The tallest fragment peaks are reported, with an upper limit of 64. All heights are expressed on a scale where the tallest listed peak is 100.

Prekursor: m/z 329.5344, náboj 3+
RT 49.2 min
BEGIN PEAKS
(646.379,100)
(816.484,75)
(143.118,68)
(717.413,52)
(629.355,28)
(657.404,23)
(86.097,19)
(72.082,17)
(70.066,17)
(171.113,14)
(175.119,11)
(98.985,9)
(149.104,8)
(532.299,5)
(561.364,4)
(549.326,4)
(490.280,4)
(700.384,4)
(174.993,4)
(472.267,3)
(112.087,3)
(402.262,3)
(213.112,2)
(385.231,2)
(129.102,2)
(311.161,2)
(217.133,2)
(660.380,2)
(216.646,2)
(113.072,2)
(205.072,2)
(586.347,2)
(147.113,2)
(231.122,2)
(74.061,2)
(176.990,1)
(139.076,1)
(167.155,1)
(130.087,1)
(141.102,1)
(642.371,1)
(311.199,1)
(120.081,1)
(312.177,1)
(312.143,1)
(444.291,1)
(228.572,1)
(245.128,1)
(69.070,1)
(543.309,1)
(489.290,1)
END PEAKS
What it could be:
  GIVAPFARR [99%]
Modifications: none
Elemental formula: C45H75N15O10
Error: -0.8 ppm
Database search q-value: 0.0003
Taxon: Homo sapiens
Observed mass: 985.581 Da
Ions assigned:
ion	m/z
y1	175.119
y3	402.262
y4	549.326
y5	646.379
y6	717.413
y7	816.484
b2	171.113
y3-17	385.231
y4-17	532.299
y5-17	629.355
y6-17	700.384
a2	143.118
int PF-28	217.133
int PF	245.128
int PFAR	472.267
imm P	70.066
imm V	72.082
imm L/I	86.097
imm R-17	112.087
imm F	120.081

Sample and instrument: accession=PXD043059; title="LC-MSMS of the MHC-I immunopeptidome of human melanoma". Species of origin: Homo sapiens. Conditions of this sample: extract: MHC class I immunoprecipitated peptides. Digestion protocol: none (no protease). The mass spectrometer used for acquisition was orbitrap.